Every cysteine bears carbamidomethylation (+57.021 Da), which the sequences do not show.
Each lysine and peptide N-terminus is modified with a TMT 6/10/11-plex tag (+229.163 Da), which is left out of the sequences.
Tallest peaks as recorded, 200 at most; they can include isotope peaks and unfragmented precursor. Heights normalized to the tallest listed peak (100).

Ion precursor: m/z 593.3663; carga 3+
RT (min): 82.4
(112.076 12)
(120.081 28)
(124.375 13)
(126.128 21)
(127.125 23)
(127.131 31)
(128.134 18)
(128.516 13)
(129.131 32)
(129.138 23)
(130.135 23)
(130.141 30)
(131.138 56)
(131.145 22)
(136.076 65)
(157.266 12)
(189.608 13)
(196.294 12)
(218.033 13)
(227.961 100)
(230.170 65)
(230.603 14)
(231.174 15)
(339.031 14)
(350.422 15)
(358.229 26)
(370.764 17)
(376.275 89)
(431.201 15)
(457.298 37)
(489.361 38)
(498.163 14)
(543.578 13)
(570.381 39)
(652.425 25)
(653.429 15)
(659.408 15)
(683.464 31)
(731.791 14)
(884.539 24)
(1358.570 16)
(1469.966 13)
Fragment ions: 126.128 reporter ion | 127.125 reporter ion | 127.131 reporter ion | 128.134 reporter ion | 129.131 reporter ion | 129.138 reporter ion | 130.135 reporter ion | 130.141 reporter ion | 131.138 reporter ion | 131.145 reporter ion | 136.076 imm Y | 230.170 whole tag | 231.174 whole tag+i | 358.229 b1 | 376.275 y1 | 457.298 b2 | 489.361 y2 | 570.381 b3 | 652.425 y3 | 653.429 y3+i | 683.464 b4 | 884.539 b6
What it could be:
1) QVLISNLEYLK (confidence 0.99)
Modified residues: only the fixed ones
Monoisotopic mass: 1777.0755 Da
Precursor mass error: +0.9 ppm
Intensity explained: 67%
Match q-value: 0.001
Measured neutral mass: 1777.077 Da
Stretches of unproven order: S5-N6, L7-E8

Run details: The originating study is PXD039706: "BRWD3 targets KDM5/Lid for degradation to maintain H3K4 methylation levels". The sample comes from Drosophila melanogaster. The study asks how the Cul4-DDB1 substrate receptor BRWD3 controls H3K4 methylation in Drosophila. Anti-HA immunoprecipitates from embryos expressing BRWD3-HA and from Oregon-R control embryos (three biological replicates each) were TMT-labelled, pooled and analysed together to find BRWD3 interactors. Sample conditions: material: embryos; time: 18-24 h after egg laying; extract: anti-HA immunoprecipitation; mixed conditions: BRWD3-HA IP and Oregon-R control IP, 3 replicates each. Enzyme used for proteolysis: trypsin. The mass spectrometer used was Orbitrap Fusion, with HCD as the fragmentation method.